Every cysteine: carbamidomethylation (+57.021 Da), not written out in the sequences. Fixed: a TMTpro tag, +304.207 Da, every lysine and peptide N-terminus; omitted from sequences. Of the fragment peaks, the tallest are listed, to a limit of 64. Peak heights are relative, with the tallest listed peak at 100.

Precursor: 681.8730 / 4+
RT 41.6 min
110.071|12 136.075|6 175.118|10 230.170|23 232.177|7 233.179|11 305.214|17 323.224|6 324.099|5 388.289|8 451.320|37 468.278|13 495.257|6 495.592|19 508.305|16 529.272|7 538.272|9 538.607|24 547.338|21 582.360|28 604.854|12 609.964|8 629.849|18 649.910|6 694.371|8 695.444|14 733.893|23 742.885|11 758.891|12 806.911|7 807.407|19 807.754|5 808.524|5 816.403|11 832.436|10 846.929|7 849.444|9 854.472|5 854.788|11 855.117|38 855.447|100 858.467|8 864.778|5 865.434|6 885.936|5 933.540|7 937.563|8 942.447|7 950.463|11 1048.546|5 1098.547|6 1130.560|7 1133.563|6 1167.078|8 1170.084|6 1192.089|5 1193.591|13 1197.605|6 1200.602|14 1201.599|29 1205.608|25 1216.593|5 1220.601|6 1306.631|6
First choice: YKDQDEEDRELIMK (99%)
Error: +0.3 ppm
Explained intensity: 47%
Backbone bonds with an ion: 11 of 13
Neutral mass: 2723.463 Da
Residues whose order the peaks leave open: K2-D3, Q4-D5
What each peak is:
110.071|12 [?] 136.075|6 [Imm-Y] 175.118|10 [?] 230.170|23 [?] 232.177|7 [?] 233.179|11 [?] 305.214|17 [whole tag] 323.224|6 [?] 324.099|5 [?] 388.289|8 [?] 451.320|37 [y1] 468.278|13 [b1] 495.257|6 [?] 495.592|19 [?] 508.305|16 [b3²⁺] 529.272|7 [?] 538.272|9 [?] 538.607|24 [?] 547.338|21 [y6²⁺] 582.360|28 [y2] 604.854|12 [y7²⁺] 609.964|8 [?] 629.849|18 [b5²⁺] 649.910|6 [?] 694.371|8 [b6²⁺] 695.444|14 [y3] 733.893|23 [y9²⁺] 742.885|11 [?] 758.891|12 [b7²⁺] 806.911|7 [?] 807.407|19 [b8-H2O²⁺] 807.754|5 [?] 808.524|5 [y4] 816.403|11 [b8²⁺] 832.436|10 [?] 846.929|7 [y11-NH3²⁺] 849.444|9 [?] 854.472|5 [?] 854.788|11 [?] 855.117|38 [?] 855.447|100 [y11²⁺] 858.467|8 [?] 864.778|5 [?] 865.434|6 [?] 885.936|5 [b9-NH3²⁺] 933.540|7 [?] 937.563|8 [y5] 942.447|7 [?] 950.463|11 [b10-NH3²⁺] 1048.546|5 [?] 1098.547|6 [?] 1130.560|7 [?] 1133.563|6 [?] 1167.078|8 [?] 1170.084|6 [?] 1192.089|5 [?] 1193.591|13 [?] 1197.605|6 [?] 1200.602|14 [?] 1201.599|29 [?] 1205.608|25 [?] 1216.593|5 [?] 1220.601|6 [?] 1306.631|6 [?]

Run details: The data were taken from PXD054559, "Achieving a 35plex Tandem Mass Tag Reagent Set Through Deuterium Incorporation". Sample origin: Homo sapiens. Sample conditions: material: cells. The peptides come from proteins digested with trypsin. Fragmentation by HCD.